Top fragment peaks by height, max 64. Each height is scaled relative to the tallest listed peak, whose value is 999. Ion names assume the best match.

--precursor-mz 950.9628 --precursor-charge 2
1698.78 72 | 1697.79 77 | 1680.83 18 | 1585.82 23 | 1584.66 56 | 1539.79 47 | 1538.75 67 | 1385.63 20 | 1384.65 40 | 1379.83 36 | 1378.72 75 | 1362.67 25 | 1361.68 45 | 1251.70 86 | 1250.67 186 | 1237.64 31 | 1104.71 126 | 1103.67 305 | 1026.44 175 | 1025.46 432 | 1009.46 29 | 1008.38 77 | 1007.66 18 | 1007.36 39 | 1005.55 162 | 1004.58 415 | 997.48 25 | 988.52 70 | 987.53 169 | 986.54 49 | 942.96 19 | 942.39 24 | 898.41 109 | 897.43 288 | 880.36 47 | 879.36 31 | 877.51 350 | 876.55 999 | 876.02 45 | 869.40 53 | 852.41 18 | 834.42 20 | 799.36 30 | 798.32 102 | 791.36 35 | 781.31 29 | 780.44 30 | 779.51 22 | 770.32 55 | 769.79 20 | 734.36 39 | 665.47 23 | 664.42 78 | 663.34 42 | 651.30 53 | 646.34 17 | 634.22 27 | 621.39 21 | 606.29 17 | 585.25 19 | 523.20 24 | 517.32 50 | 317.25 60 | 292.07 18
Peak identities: 317.25 is y3, 517.32 is y5, 664.42 is y6, 779.51 is y7, 876.55 is y8, 1004.58 is y9, 1103.67 is y10, 1250.67 is y11, 1378.72 is y12, 1538.75 is y13, 292.07 is b3, 523.20 is b5, 651.30 is b6, 798.32 is b7, 897.43 is b8, 1025.46 is b9, 1237.64 is b11, 1384.65 is b12, 1584.66 is b14, 1697.79 is b15, 986.54 is y9-H2O, 987.53 is y9-NH3, 1361.68 is y12-NH3, 634.22 is b6-NH3, 780.44 is b7-H2O, 879.36 is b8-H2O, 880.36 is b8-NH3, 1007.36 is b9-H2O, 1008.38 is b9-NH3, 1680.83 is b15-NH3, 770.32 is a7, 997.48 is a9, 665.47 is y6 isotope, 799.36 is b7 isotope, 877.51 is y8 isotope, 898.41 is b8 isotope, 988.52 is y9-NH3 isotope, 1005.55 is y9 isotope, 1009.46 is b9-NH3 isotope, 1026.44 is b9 isotope, 1104.71 is y10 isotope, 1251.70 is y11 isotope, 1362.67 is y12-NH3 isotope, 1379.83 is y12 isotope, 1385.63 is b12 isotope, 1539.79 is y13 isotope, 1585.82 is b14 isotope, 1698.78 is b15 isotope
Match: YAGAC(cam)QFVQPDFSIIGK
Confidence in the match: 99%
Could also be: none in contention
Modifications: carbamidomethylation on C5
Chemical formula: C87H129N21O25S
Calculated monoisotopic mass: 1899.9189 Da
Taxon: Prymnesium parvum
Observed mass: 1899.911 Da
Order not fixed by the main ion series: Y1-G3, S13-I14, G16-K17

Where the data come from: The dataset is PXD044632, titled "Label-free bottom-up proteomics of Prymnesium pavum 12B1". The analysed material came from Prymnesium parvum. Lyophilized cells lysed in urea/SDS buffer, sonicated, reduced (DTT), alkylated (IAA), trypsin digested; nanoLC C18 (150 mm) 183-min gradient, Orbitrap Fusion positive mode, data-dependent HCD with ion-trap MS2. Sample details: strain: 12B1; material: lyophilized cell pellet; extract: tryptic peptides (urea/SDS lysate). The digestion used trypsin. Recorded with CID fragmentation (instrument: Orbitrap Fusion). Expect fragment mass errors of up to 0.5 m/z.